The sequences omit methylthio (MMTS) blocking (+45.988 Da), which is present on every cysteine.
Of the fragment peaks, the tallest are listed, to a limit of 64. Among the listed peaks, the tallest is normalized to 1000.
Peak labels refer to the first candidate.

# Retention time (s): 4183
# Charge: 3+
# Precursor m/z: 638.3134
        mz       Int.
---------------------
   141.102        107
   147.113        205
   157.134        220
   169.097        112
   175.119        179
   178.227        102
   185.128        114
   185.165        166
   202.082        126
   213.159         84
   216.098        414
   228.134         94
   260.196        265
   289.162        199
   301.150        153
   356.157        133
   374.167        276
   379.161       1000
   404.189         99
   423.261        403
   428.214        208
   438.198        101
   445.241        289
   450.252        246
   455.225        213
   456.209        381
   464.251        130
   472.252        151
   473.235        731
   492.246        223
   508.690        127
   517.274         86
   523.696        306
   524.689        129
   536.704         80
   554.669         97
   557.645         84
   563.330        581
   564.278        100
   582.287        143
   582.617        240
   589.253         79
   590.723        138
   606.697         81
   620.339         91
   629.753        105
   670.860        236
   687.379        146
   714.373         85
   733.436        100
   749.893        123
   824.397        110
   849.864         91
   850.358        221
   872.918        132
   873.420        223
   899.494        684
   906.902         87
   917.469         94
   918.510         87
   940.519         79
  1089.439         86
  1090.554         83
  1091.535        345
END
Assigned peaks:
899.494: y8
450.252: y8(2+)
670.860: y13(2+)
873.420: y17(2+) isotope
455.225: y4-NH3
175.119: y1
472.252: y4
872.918: y17(2+)
749.893: y15(2+)
169.097: b2
824.397: y16(2+)
141.102: a2
714.373: y14(2+)
Hits:
* PAPCASPSSAVPTTKPAER (highly likely)
Modified residues: only the fixed ones
Elemental formula: C80H133N23O27S2
Calculated monoisotopic mass: 1911.9183 Da
Precursor error: +0.1 ppm
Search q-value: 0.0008
Protein: Nuclear receptor corepressor 1 (Ncor1, Q60974)
Taxon: Mus musculus
Observed mass: 1911.918 Da
Peptide ends: one end was not made by the enzyme

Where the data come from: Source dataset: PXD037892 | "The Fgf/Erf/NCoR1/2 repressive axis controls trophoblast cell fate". Material from Mus musculus was analysed. Experimental condition: strain: TSGFP trophoblast stem cell line; material: trophoblast stem cells; genotype: Tbl1x-3xFlag overexpression; treatment: PD0325901; dose: 3 µM; extract: anti-FLAG co-immunoprecipitation of nuclear extract, on-bead digest; method: Orbitrap Fusion Lumos. Digestion protease: trypsin. Fragmented by HCD.